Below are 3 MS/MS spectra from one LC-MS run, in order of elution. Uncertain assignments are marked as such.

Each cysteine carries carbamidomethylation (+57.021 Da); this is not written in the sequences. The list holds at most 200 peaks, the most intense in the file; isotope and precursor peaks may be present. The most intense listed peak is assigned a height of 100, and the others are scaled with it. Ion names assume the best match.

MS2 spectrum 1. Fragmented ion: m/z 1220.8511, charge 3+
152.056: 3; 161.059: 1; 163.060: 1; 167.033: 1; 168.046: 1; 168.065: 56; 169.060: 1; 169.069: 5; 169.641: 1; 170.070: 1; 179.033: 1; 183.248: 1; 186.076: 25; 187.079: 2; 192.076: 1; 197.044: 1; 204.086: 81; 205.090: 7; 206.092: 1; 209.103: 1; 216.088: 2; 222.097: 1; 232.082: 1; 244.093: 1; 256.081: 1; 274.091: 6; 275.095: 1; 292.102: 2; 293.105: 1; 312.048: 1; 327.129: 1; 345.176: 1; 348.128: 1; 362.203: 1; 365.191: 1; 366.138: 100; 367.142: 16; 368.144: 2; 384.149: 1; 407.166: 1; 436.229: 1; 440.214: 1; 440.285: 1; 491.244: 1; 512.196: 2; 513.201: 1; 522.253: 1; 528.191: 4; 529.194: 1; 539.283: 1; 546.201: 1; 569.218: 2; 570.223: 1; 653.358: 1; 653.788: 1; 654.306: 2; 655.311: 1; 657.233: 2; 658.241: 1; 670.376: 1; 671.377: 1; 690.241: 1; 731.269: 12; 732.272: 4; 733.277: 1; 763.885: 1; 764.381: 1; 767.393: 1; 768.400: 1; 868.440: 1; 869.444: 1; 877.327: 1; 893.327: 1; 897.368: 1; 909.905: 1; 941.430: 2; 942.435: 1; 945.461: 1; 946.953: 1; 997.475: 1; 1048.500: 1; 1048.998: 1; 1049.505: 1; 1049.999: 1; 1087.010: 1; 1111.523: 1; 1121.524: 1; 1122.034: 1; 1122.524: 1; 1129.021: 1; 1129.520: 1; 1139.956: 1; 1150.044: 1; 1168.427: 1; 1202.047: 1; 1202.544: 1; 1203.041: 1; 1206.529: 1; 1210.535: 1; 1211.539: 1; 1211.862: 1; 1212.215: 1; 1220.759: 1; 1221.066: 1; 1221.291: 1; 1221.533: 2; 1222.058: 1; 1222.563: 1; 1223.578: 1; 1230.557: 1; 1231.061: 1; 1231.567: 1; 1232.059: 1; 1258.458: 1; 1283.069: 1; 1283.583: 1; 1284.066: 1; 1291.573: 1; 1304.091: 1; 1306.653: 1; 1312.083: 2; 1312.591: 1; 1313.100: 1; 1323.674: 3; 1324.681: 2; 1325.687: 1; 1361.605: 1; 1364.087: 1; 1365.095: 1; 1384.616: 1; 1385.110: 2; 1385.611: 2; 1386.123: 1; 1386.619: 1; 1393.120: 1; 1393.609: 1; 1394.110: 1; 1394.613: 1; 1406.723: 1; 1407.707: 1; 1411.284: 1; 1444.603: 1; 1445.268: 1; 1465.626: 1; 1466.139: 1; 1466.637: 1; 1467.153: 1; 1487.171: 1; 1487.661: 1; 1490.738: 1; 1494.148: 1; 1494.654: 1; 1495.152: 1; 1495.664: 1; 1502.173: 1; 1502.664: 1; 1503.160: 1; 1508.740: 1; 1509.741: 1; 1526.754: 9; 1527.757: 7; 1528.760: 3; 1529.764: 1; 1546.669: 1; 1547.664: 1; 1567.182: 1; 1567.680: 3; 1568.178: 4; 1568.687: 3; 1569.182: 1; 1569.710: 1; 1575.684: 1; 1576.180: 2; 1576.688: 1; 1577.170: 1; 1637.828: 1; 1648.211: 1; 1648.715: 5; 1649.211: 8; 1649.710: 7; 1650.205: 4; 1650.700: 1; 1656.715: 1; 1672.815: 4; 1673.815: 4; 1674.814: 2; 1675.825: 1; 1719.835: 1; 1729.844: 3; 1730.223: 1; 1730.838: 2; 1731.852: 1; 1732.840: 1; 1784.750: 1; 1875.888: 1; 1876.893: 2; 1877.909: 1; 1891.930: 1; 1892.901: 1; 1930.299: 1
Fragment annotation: none
Proposed peptide: no peptide assigned

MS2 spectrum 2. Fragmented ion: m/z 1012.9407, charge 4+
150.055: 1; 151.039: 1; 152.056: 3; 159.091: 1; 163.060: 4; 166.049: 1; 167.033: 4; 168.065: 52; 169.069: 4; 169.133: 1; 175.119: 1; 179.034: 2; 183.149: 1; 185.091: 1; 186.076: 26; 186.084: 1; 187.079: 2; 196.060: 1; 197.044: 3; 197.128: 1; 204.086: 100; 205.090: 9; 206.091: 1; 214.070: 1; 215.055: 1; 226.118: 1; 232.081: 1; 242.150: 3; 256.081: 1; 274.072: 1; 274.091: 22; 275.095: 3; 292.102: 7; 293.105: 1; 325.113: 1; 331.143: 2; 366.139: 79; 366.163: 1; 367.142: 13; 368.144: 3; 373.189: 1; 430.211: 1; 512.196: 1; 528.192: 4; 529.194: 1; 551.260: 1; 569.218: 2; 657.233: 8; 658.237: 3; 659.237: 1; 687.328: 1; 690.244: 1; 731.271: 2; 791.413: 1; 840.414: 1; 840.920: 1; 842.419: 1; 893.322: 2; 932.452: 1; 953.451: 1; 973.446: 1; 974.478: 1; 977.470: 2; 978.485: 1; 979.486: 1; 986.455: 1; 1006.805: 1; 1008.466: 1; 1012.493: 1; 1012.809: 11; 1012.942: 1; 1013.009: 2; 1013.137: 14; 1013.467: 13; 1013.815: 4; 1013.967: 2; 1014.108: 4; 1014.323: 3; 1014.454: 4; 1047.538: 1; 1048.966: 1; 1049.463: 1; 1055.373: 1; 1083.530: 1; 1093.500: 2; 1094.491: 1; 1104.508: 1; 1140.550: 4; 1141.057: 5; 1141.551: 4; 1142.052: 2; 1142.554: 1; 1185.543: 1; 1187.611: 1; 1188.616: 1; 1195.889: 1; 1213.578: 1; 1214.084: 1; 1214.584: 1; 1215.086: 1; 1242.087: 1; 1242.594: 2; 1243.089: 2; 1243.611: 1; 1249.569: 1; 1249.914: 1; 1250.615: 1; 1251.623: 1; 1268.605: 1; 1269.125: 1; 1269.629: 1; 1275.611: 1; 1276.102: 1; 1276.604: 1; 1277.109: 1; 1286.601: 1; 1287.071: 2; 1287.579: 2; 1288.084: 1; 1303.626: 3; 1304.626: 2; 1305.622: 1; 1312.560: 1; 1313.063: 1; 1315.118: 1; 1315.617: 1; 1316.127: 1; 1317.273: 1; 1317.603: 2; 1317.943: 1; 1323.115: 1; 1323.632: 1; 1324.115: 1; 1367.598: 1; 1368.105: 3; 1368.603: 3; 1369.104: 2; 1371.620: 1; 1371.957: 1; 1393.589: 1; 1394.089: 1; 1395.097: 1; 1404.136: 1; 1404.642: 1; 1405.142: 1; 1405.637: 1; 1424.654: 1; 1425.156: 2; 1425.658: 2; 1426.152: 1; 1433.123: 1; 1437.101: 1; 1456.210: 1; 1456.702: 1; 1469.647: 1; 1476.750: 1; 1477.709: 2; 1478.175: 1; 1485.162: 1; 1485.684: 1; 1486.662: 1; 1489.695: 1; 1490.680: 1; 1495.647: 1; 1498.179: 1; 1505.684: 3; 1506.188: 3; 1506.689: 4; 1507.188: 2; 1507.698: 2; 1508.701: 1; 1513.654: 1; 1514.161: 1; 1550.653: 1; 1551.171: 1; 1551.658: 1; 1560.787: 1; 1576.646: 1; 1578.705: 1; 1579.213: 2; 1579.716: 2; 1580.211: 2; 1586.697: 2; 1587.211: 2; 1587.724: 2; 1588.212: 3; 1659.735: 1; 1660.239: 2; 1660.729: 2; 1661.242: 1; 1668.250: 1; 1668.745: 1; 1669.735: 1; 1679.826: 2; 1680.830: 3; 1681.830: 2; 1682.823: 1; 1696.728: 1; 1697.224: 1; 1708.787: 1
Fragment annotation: 175.119 y(1), 1286.601 y(12), 242.150 b(2), 373.189 b(3), 977.470 b(9), 1187.611 b(11), 168.065 HexNAc-2H2O, 186.076 HexNAc-H2O, 204.086 HexNAc, 366.139 HexHexNAc, 528.192 Hex2HexNAc, 1140.550 Y1 2+, 1213.578 Y1+Fuc 2+, 1242.087 Y2 2+, 1315.118 Y2+Fuc 2+, 1012.942 parent 4+, 226.118 int(PQ), 169.069 HexNAc-2H2O 13C, 187.079 HexNAc-H2O 13C, 205.090 HexNAc 13C, 206.091 HexNAc 13C2, 367.142 HexHexNAc 13C, 368.144 HexHexNAc 13C2, 529.194 Hex2HexNAc 13C, 1141.057 Y1 2+ 13C, 1141.551 Y1 2+ 13C2, 1142.052 Y1 2+ 13C3, 1188.616 b(11) 13C, 1214.084 Y1+Fuc 2+ 13C, 1214.584 Y1+Fuc 2+ 13C2, 1215.086 Y1+Fuc 2+ 13C3, 1242.594 Y2 2+ 13C, 1243.089 Y2 2+ 13C2, 1315.617 Y2+Fuc 2+ 13C, 1316.127 Y2+Fuc 2+ 13C2
Proposed peptide: IQMLSFAGEPLPQNSSMAR carrying about 1972 Da of N-glycan of unsettled composition 90%

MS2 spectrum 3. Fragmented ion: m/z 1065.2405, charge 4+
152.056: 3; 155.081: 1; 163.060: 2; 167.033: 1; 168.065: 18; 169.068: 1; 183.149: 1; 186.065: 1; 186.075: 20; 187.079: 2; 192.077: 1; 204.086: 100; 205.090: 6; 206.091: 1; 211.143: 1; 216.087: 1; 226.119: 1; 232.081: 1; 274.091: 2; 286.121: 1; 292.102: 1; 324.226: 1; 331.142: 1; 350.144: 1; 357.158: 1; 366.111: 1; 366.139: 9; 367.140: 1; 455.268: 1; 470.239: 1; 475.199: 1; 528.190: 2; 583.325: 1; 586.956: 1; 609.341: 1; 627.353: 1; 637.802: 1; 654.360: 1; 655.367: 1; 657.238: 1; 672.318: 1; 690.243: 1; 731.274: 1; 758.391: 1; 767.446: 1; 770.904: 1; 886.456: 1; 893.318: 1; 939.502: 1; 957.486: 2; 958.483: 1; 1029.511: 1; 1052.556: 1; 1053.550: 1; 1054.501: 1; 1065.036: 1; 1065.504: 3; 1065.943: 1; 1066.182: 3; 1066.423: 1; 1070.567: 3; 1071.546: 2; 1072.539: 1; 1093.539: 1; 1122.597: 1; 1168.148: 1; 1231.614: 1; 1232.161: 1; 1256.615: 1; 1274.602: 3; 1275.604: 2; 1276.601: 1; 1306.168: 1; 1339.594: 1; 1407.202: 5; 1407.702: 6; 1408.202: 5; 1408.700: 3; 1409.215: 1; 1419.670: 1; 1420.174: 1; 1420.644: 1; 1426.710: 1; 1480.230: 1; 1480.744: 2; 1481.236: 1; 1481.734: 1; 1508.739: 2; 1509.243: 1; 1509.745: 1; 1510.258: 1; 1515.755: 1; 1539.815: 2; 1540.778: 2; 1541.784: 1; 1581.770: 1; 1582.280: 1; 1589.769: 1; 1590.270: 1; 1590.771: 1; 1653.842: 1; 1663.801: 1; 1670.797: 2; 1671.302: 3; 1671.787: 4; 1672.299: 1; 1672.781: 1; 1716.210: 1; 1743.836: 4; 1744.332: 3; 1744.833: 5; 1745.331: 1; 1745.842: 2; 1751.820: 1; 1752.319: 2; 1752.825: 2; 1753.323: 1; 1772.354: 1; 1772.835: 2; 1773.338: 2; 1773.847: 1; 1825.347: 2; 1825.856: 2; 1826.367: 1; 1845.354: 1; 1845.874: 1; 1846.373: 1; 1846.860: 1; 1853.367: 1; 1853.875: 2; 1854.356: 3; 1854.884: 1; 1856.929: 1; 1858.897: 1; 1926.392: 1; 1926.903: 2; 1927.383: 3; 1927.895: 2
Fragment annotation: none
Proposed peptide: no confident match

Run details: The digest was prepared with trypsin. Which fragmentation method? HCD.